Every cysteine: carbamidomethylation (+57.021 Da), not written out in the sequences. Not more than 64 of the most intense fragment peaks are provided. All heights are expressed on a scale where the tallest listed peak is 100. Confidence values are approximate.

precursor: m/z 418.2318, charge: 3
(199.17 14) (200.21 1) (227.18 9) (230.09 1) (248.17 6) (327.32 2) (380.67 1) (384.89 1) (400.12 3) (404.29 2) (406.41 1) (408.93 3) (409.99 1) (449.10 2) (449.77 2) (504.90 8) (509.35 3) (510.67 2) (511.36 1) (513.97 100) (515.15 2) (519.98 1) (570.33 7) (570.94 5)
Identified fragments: {"y6++": 327.32, "y8++ +ED": 449.10, "y9++ +E": 513.97, "y10++ +I": 570.33, "b2 +LI": 227.18, "y9-H2O++": 504.90, "a2": 199.17}
Rank 1: LIEEDGGKVHR
Certainty: 99%
Elemental formula: C53H89N17O18; Theoretical neutral mass: 1251.6571 Da; Precursor error: +13.1 ppm; Intensity explained: 80%; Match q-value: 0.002

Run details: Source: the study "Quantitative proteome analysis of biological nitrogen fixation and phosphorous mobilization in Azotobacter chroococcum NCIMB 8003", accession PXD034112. Enzyme: trypsin. Spectra from Orbitrap Fusion, fragmentation method CID. Low-resolution MS/MS; allow 0.5 m/z on fragment masses.